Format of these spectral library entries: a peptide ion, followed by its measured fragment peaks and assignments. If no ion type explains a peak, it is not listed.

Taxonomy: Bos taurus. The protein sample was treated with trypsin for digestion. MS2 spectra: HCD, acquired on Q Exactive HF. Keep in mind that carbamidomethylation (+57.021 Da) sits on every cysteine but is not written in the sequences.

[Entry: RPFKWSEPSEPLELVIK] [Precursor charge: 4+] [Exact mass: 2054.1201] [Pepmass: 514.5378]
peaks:
601.392 = 999 = y5+
147.113 = 509 = y1+
260.197 = 500 = y2+
472.349 = 412 = y4+
811.528 = 380 = y7+
714.477 = 350 = y6+
243.134 = 327 = int(LE)
183.149 = 312 = int(PL-CO)
453.270 = 289 = int(PLEL)
931.474 = 285 = b7+
342.204 = 275 = int(ELV)
159.091 = 261 = Imm-W
359.264 = 258 = y3+
254.162 = 236 = b2+
622.810 = 228 = b10++
340.185 = 205 = int(EPL)
185.092 = 192 = int(PS)
552.339 = 190 = int(PLELV)
406.268 = 171 = y7++
199.071 = 151 = int(SE-H2O)
213.159 = 149 = int(LV)
549.279 = 146 = b9-H2O++
583.378 = 135 = y5-H2O+
314.136 = 131 = int(SEP)
185.164 = 124 = int(LV-CO)
356.219 = 121 = int(LEL)
211.144 = 116 = int(PL)
296.123 = 116 = int(SEP-H2O)
167.082 = 113 = int(PS-H2O)
529.323 = 107 = b4+
217.082 = 106 = int(SE)
401.232 = 98 = b3+
215.139 = 95 = int(LE-CO)
558.286 = 86 = b9++
613.796 = 83 = b10-H2O++
324.194 = 82 = int(ELV-H2O)
227.103 = 80 = int(EP)
157.096 = 73 = int(PS-CO)
784.417 = 66 = b6-H2O+
466.242 = 59 = b7++
$$$$
Chance of being right: 0.99

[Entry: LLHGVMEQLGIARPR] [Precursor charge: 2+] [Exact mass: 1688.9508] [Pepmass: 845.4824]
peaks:
272.172 = 999 = y2+
836.978 = 744 = p-NH3++
364.235 = 620 = b3+
175.119 = 552 = y1+
612.384 = 475 = y5+
732.397 = 455 = y13++
723.885 = 362 = y13-NH3++
251.151 = 343 = int(LH)
520.328 = 322 = b5+
910.560 = 314 = y8+
836.481 = 302 = p-H2O++
780.406 = 287 = b7+
626.363 = 275 = y11-H2O++
1418.778 = 274 = b13+
421.257 = 262 = b4+
1326.732 = 237 = y12+
1309.701 = 235 = y12-NH3+
1022.563 = 232 = y9-NH3+
651.360 = 227 = b6+
1153.633 = 213 = y10-NH3+
346.225 = 207 = b3-H2O+
1170.637 = 207 = y10+
652.392 = 184 = y6-NH3+
223.157 = 176 = int(LH-CO)
195.087 = 158 = int(HG)
492.332 = 156 = a5+
157.108 = 155 = y1-H2O+
669.423 = 138 = y6+
242.151 = 129 = int(QL)
258.109 = 127 = int(EQ)
$$$$
Chance of being right: 0.99

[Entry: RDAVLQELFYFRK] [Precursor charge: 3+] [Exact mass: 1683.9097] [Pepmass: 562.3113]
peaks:
760.414 = 999 = y5+
555.326 = 810 = b5+
442.241 = 747 = b4+
613.346 = 698 = y4+
812.428 = 677 = b7+
683.385 = 355 = b6+
147.113 = 331 = y1+
873.496 = 309 = y6+
450.284 = 264 = y3+
1002.538 = 255 = y7+
784.431 = 160 = a7+
414.249 = 154 = a4+
$$$$
Chance of being right: 0.99

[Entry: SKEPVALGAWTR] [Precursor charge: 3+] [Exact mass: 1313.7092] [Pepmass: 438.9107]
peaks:
590.304 = 999 = y5+
173.092 = 371 = b3++
462.246 = 311 = y3+
175.119 = 279 = y1+
612.335 = 262 = b6+
159.092 = 164 = Imm-W
533.284 = 159 = y4+
157.133 = 156 = int(AL-CO)
703.390 = 131 = y6+
276.166 = 118 = y2+
169.133 = 95 = int(PV-CO)
216.135 = 90 = b2+
541.298 = 80 = b5+
345.176 = 74 = b3+
259.142 = 68 = y2-NH3+
197.128 = 67 = int(PV)
442.230 = 67 = b4+
379.199 = 60 = y7-NH3++
774.425 = 60 = y7+
268.166 = 59 = int(PVA)
171.113 = 58 = int(VA)
158.092 = 56 = y1-NH3+
594.323 = 50 = b6-H2O+
199.108 = 46 = b2-NH3+
143.118 = 44 = int(VA-CO)
782.437 = 40 = b8+
185.128 = 38 = int(AL)
327.167 = 38 = b3-H2O+
$$$$
Chance of being right: 0.99